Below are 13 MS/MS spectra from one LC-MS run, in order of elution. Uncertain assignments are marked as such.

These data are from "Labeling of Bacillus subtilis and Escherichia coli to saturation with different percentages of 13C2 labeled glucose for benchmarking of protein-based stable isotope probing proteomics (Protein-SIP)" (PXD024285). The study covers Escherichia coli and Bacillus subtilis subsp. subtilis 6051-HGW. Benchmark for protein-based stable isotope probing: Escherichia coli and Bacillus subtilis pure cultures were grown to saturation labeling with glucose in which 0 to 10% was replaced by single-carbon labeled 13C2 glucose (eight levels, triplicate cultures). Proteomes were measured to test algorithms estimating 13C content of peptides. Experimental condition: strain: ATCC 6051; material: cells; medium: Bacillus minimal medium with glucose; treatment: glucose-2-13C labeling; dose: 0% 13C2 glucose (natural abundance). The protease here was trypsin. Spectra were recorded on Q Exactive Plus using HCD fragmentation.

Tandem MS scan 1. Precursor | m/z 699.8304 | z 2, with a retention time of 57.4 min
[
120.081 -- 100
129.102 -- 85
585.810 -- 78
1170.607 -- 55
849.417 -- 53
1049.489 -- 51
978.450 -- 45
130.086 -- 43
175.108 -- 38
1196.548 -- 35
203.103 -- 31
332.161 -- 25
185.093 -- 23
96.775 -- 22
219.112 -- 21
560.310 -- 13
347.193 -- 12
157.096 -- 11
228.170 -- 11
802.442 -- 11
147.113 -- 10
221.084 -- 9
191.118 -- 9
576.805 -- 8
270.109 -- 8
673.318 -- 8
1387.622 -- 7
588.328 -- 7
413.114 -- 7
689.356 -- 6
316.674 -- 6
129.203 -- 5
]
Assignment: TTFAETC[Carbamidomethyl]LQAEK
Estimated probability: 0.99
Competing matches: n/a
Error: -2.5 ppm | Backbone bonds with an ion: 7 of 11 | Species: Bacillus subtilis
Fragment ions: 120.081 is F immonium, 129.102 is y1-H2O, 130.086 is y1-NH3, 147.113 is y1, 175.108 is a2, 185.093 is b2-H2O, 191.118 is int. FA-CO, 203.103 is b2, 219.112 is int. FA, 332.161 is b3-H2O, 347.193 is y3, 588.328 is y5, 849.417 is y7, 978.450 is y8, 1049.489 is y9, 1196.548 is y10

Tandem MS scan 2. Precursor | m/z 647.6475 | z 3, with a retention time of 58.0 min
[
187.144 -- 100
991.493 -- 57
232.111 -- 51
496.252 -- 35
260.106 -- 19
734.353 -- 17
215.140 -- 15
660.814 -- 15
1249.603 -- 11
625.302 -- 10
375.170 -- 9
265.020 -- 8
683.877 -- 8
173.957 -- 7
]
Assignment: TIC[Carbamidomethyl]VFAGSNPGGNEAYKR
Estimated probability: 0.90
Competing matches: n/a
Error: -0.2 ppm | Backbone bonds with an ion: 6 of 17 | Species: Bacillus subtilis
Fragment ions: 187.144 is a2, 215.140 is b2, 232.111 is int. C[Carbamidomethyl]V-CO, 260.106 is int. C[Carbamidomethyl]V, 375.170 is b3, 496.252 is y9^2, 625.302 is y12^2, 660.814 is y13^2, 734.353 is y14^2, 991.493 is y9, 1249.603 is y12

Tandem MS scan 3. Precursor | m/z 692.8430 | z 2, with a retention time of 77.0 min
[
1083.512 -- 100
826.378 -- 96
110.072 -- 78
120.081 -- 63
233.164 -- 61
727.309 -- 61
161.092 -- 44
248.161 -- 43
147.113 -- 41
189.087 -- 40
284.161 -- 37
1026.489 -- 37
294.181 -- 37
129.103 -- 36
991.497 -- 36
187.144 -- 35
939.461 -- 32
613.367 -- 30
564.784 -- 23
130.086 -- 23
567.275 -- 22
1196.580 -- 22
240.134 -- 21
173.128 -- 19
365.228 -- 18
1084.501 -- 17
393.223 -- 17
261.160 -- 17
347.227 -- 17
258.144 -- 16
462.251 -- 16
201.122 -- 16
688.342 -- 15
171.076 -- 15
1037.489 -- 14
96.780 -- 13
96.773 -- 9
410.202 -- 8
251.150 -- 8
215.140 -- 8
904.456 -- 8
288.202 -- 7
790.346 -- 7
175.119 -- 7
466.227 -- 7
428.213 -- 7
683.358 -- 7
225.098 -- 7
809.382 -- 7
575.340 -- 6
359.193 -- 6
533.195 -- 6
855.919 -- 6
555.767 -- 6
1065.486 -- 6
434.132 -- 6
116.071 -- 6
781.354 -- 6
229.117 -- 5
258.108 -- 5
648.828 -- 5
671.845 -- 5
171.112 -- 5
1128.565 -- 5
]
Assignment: TSLGSIVC[Carbamidomethyl]TGDFK
Estimated probability: 0.99
Competing matches: n/a
Error: +0.7 ppm | Backbone bonds with an ion: 10 of 12 | Species: Bacillus subtilis
Fragment ions: 120.081 is F immonium, 129.103 is y1-H2O, 130.086 is y1-NH3, 147.113 is y1, 161.092 is a2, 171.076 is b2-H2O, 171.112 is int. LG, 173.128 is int. SL-CO, 189.087 is b2, 201.122 is int. SL, 240.134 is int. SLG-H2O, 258.144 is int. SLG, 284.161 is b3-H2O, 294.181 is y2, 359.193 is b4, 428.213 is b5-H2O, 434.132 is int. C[Carbamidomethyl]TGD, 466.227 is y4, 567.275 is y5, 727.309 is y6, 826.378 is y7, 939.461 is y8, 1026.489 is y9, 1065.486 is y10-H2O, 1083.512 is y10, 1196.580 is y11

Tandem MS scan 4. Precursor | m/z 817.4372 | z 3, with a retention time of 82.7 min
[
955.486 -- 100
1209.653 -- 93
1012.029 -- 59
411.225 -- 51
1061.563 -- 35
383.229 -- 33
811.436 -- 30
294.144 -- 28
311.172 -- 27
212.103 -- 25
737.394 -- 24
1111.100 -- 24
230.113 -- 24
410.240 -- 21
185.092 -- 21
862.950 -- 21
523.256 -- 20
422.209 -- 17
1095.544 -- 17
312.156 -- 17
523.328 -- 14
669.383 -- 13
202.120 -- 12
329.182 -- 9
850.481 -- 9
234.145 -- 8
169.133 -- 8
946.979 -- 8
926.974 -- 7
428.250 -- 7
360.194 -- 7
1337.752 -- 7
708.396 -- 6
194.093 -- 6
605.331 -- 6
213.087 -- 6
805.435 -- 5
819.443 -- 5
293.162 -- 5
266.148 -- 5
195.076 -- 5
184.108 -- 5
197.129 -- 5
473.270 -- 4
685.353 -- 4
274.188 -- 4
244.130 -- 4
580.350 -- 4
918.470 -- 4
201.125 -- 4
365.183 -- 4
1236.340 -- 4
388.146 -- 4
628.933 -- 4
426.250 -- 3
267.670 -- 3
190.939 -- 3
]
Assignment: QTVVLGQSANDKPVYLTLTGMSK
Estimated probability: 0.99
Competing matches: n/a
Error: +0.5 ppm | Backbone bonds with an ion: 15 of 22 | Species: Bacillus subtilis
Fragment ions: 169.133 is int. PV-CO, 197.129 is int. PV, 201.125 is int. TV, 202.120 is a2, 212.103 is b2-H2O, 213.087 is b2-NH3, 230.113 is b2, 234.145 is y2, 244.130 is int. DK, 311.172 is b3-H2O, 312.156 is b3-NH3, 329.182 is b3, 360.194 is y7-H2O^2, 365.183 is y3, 388.146 is int. SAND, 410.240 is b4-H2O, 411.225 is b4-NH3, 422.209 is y4, 428.250 is b4, 523.256 is y5, 523.328 is b5-H2O, 580.350 is b6-H2O, 605.331 is y11^2, 669.383 is y12^2, 708.396 is b7-H2O, 737.394 is y7, 811.436 is precursor-H2O^3, 819.443 is y15^2, 850.481 is y8, 862.950 is y16^2, 918.470 is y17-NH3^2, 926.974 is y17^2, 946.979 is y18-NH3^2, 955.486 is y18^2, 1012.029 is y19^2, 1061.563 is y20^2, 1095.544 is b11-H2O, 1111.100 is y21^2, 1209.653 is y11, 1337.752 is y12

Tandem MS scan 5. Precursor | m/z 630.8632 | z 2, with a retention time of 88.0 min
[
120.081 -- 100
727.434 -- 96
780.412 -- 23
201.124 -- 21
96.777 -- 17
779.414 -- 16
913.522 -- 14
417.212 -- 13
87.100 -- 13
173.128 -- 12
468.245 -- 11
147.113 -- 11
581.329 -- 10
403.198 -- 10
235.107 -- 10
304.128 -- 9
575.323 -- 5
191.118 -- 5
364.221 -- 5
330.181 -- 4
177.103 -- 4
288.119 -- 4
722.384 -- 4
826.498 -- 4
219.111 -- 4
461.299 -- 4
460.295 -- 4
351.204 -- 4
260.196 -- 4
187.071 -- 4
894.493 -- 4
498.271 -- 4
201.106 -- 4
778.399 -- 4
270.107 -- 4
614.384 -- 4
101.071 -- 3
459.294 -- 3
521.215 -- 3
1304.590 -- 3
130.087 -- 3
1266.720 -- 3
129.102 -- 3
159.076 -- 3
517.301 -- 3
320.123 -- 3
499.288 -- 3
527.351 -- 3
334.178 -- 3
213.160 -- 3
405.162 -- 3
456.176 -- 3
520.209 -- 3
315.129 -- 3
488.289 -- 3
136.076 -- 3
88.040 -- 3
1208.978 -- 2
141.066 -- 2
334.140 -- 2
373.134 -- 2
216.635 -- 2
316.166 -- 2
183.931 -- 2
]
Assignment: LSFSVPIEQIK
Estimated probability: 0.99
Competing matches: n/a
Error: -0.5 ppm | Backbone bonds with an ion: 6 of 10 | Species: Bacillus subtilis
Fragment ions: 101.071 is Q immonium, 120.081 is F immonium, 129.102 is y1-H2O, 130.087 is y1-NH3, 147.113 is y1, 173.128 is a2, 201.124 is b2, 235.107 is int. SF, 260.196 is y2, 316.166 is int. FSV-H2O, 330.181 is b3-H2O, 334.178 is int. FSV, 364.221 is y6^2, 417.212 is b4-H2O, 468.245 is int. PIEQ, 499.288 is y4-H2O, 517.301 is y4, 581.329 is int. PIEQI, 727.434 is y6, 826.498 is y7

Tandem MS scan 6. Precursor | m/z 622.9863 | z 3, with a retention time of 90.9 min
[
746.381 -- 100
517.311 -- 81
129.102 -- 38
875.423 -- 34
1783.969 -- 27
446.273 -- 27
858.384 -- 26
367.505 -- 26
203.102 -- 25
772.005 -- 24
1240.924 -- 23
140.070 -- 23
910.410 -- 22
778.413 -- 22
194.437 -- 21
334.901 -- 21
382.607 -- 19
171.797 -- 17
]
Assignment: TESYAILTLENDAATVR
Estimated probability: 0.90
Competing matches: n/a
Error: -0.0 ppm | Backbone bonds with an ion: 4 of 16 | Species: Bacillus subtilis
Fragment ions: 203.102 is a2, 446.273 is y4, 517.311 is y5, 746.381 is y7, 875.423 is y8

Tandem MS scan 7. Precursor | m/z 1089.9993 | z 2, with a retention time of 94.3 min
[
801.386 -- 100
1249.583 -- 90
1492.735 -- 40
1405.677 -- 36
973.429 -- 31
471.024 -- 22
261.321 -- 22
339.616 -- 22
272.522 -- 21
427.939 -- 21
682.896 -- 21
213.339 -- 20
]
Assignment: NENTDLSGVYIGDPVWEDR
Estimated probability: 0.90
Competing matches: n/a
Error: -1.1 ppm | Backbone bonds with an ion: 5 of 18 | Species: Bacillus subtilis
Fragment ions: 801.386 is y6, 973.429 is y8, 1249.583 is y10, 1405.677 is y12, 1492.735 is y13

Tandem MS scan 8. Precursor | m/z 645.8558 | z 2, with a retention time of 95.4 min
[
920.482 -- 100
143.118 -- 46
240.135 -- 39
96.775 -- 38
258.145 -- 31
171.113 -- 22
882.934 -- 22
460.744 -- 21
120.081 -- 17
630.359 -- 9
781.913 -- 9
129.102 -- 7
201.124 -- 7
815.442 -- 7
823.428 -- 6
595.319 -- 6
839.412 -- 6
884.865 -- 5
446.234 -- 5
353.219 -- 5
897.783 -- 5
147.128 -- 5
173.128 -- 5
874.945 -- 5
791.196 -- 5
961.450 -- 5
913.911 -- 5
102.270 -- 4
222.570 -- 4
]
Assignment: GLSLPLDSFSVR
Estimated probability: 0.90
Competing matches: n/a
Error: -0.7 ppm | Backbone bonds with an ion: 5 of 11
Fragment ions: 120.081 is F immonium, 143.118 is a2, 171.113 is b2, 173.128 is int. LS-CO, 201.124 is int. LS, 240.135 is b3-H2O, 258.145 is b3, 353.219 is b4-H2O, 460.744 is y8^2, 595.319 is y5, 823.428 is y7, 920.482 is y8

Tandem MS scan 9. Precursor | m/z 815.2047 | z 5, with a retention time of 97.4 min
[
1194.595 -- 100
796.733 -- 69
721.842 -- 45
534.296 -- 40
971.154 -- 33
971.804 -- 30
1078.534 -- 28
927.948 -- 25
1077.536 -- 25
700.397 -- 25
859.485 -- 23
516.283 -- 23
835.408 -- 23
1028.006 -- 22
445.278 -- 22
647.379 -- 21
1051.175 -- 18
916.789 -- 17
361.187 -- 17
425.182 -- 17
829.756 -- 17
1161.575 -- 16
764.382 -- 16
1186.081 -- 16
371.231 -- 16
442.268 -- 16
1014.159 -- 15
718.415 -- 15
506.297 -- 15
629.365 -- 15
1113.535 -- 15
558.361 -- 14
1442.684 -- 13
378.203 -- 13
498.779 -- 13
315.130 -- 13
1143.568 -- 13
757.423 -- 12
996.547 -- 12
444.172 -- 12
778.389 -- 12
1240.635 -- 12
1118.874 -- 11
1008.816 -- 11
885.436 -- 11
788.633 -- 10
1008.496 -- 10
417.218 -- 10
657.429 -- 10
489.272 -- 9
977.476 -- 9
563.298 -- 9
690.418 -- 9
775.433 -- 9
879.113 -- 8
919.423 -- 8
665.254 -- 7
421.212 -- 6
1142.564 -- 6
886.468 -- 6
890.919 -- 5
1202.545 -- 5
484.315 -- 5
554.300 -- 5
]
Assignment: LYTGVLAGEQEYNFVPHVTVGQNLSDDEHSDVLGQLK
Estimated probability: 0.99
Competing matches: n/a
Error: +0.2 ppm | Backbone bonds with an ion: 25 of 36 | Species: Bacillus subtilis
Fragment ions: 315.130 is int. GEQ, 361.187 is int. NFV, 371.231 is y3-NH3, 378.203 is b3, 417.218 is b4-H2O, 421.212 is int. YTGV, 425.182 is int. YNF, 444.172 is int. GEQE, 445.278 is y4, 498.779 is y9^2, 506.297 is a5, 516.283 is b5-H2O, 534.296 is b5, 554.300 is y10-H2O^2, 558.361 is y5, 563.298 is y10^2, 629.365 is b6-H2O, 647.379 is b6, 657.429 is y6, 690.418 is a7, 700.397 is b7-H2O, 718.415 is b7, 721.842 is y13^2, 757.423 is b8-H2O, 764.382 is y21^3, 775.433 is b8, 778.389 is y14^2, 796.733 is y22^3, 829.756 is y23^3, 835.408 is y15^2, 859.485 is y8, 886.468 is b9-H2O, 890.919 is y16-NH3^2, 916.789 is y25^3, 919.423 is y17-NH3^2, 927.948 is y17^2, 971.154 is y26^3, 977.476 is y18^2, 996.547 is y9, 1014.159 is y27^3, 1028.006 is y19^2, 1077.536 is y20^2, 1118.874 is y30^3, 1142.564 is y31^3, 1143.568 is b11-H2O, 1161.575 is b11, 1186.081 is y22-NH3^2, 1194.595 is y22^2, 1240.635 is y11, 1442.684 is y13

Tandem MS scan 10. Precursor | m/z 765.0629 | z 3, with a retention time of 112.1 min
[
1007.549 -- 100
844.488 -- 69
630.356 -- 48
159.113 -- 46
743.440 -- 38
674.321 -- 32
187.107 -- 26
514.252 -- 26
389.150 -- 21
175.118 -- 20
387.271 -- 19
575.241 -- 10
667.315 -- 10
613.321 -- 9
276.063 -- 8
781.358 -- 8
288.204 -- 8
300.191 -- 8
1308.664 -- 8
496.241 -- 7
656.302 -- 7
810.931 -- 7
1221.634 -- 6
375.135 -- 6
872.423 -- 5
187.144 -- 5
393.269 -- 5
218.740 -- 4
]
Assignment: SVIC[Carbamidomethyl]DVPTLSDVYTINEVLR
Estimated probability: 0.99
Competing matches: n/a
Error: -0.1 ppm | Backbone bonds with an ion: 13 of 19 | Species: Bacillus subtilis
Fragment ions: 159.113 is a2, 175.118 is y1, 187.107 is b2, 276.063 is int. C[Carbamidomethyl]D, 288.204 is y2, 300.191 is b3, 375.135 is int. C[Carbamidomethyl]DV, 387.271 is y3, 389.150 is int. IC[Carbamidomethyl]D, 514.252 is int. PTLSD, 613.321 is int. PTLSDV, 630.356 is y5, 656.302 is b6-H2O, 674.321 is b6, 743.440 is y6, 844.488 is y7, 872.423 is b8, 1007.549 is y8, 1221.634 is y10, 1308.664 is y11

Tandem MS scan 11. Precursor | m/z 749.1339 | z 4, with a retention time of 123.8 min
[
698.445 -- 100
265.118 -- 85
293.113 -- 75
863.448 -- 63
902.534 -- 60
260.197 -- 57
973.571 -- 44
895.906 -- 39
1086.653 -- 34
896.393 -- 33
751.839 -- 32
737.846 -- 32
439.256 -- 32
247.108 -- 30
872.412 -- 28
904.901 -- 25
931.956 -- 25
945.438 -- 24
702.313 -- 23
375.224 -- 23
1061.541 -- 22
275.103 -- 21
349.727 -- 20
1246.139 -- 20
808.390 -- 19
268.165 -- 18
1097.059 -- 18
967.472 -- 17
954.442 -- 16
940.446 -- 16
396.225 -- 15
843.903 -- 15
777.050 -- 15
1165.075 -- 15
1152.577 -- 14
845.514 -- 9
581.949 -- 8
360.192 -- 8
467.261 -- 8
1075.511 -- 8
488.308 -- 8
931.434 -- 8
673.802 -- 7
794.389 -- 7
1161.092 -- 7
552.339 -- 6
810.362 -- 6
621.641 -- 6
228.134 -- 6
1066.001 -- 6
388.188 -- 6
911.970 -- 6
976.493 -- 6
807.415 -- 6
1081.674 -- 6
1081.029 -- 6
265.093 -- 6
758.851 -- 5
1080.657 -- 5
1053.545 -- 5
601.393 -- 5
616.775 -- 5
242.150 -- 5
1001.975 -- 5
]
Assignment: EDLIWQDPLPQPIYNPTEQDIIDLK
Estimated probability: 0.60
Competing matches: n/a
Fragment ions: 260.197 is y2, 375.224 is y3, 488.308 is y4, 601.393 is y5

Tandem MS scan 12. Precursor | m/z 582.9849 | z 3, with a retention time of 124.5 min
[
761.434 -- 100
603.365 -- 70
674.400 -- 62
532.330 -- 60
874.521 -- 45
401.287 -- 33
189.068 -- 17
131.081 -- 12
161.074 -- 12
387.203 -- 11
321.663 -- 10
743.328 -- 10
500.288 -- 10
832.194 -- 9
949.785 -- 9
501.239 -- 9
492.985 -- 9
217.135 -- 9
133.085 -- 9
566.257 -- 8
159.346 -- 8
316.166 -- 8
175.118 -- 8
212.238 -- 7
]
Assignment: GMANPFAAILSAAMLLR
Estimated probability: 0.99
Competing matches: n/a
Error: +0.5 ppm | Backbone bonds with an ion: 8 of 16 | Species: Bacillus subtilis
Fragment ions: 161.074 is a2, 175.118 is y1, 189.068 is b2, 316.166 is int. PFA, 387.203 is int. PFAA, 401.287 is y3, 500.288 is int. PFAAI, 532.330 is y4, 603.365 is y5, 674.400 is y6, 743.328 is b8-NH3, 761.434 is y7, 874.521 is y8

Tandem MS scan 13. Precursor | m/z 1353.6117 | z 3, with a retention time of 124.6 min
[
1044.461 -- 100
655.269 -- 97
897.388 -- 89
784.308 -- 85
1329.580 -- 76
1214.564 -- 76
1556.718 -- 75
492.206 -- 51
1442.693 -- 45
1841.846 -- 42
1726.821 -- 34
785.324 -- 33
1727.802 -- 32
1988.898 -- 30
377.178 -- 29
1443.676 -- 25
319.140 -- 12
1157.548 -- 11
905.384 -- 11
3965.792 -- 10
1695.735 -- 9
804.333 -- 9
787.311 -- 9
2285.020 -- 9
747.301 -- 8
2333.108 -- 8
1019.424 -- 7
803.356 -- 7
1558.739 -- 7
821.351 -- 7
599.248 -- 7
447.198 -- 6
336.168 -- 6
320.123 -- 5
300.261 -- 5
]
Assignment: GNFQSTWTAEGGYDAAAETIFDGLNLDGLFLEYDDSR
Estimated probability: 0.90
Competing matches: n/a
Error: +0.1 ppm | Backbone bonds with an ion: 17 of 36 | Species: Bacillus subtilis
Fragment ions: 319.140 is b3, 320.123 is int. FDG, 377.178 is y3, 447.198 is b4, 492.206 is y4, 655.269 is y5, 784.308 is y6, 803.356 is b7-H2O, 804.333 is b7-NH3, 821.351 is b7, 897.388 is y7, 905.384 is b8-NH3, 1044.461 is y8, 1157.548 is y9, 1214.564 is y10, 1329.580 is y11, 1442.693 is y12, 1556.718 is y13, 1726.821 is y15, 1841.846 is y16, 1988.898 is y17